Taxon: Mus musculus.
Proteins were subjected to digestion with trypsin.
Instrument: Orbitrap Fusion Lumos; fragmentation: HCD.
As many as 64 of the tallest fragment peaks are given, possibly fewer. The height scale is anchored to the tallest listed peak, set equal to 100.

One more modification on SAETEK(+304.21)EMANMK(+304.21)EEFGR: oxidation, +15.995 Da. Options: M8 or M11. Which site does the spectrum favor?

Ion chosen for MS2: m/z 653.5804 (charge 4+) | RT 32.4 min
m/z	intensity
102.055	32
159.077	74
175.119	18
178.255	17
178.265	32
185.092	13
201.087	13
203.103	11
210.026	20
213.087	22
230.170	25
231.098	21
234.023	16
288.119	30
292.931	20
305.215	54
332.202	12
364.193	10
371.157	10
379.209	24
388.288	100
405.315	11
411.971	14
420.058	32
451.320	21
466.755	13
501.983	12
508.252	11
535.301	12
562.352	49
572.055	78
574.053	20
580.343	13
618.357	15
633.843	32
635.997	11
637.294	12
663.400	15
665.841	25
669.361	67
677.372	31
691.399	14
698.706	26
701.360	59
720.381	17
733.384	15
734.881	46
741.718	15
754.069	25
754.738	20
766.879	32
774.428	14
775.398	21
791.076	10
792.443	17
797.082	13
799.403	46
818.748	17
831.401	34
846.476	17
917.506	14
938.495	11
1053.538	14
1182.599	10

y8++ at 665.841 and y9++ at 701.360 can be matched with the modification on M11, but not with it on M8. The modification resides on M11; written in full, SAETEK(+304.21)EMANM(+15.99)K(+304.21)EEFGR.

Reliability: 99%
Peak identities: 175.119 y1 +R; 379.209 y3 +FG; 508.252 y4 +E; 637.294 y5 +E; 535.301 y6++ +K(+304.21); 665.841 y8++ +NM(+15.99); 701.360 y9++ +A; 766.879 y10++ +M; 831.401 y11++ +E; 698.706 y12+++ +K(+304.21); 741.718 y13+++ +E; 775.398 y14+++ +T; 159.077 b2 +SA; 288.119 b3 +E; 633.843 y8-CH4SO++; 669.361 y9-CH4SO++; 734.881 y10-CH4SO++; 799.403 y11-CH4SO++; 371.157 b4-H2O; 466.755 b6-H2O++; 663.400 int(TEK(+304.21)); 691.399 int(EK(+304.21)E); 792.443 int(ETEK(+304.21)); 102.055 imm. E; 305.215 tag ion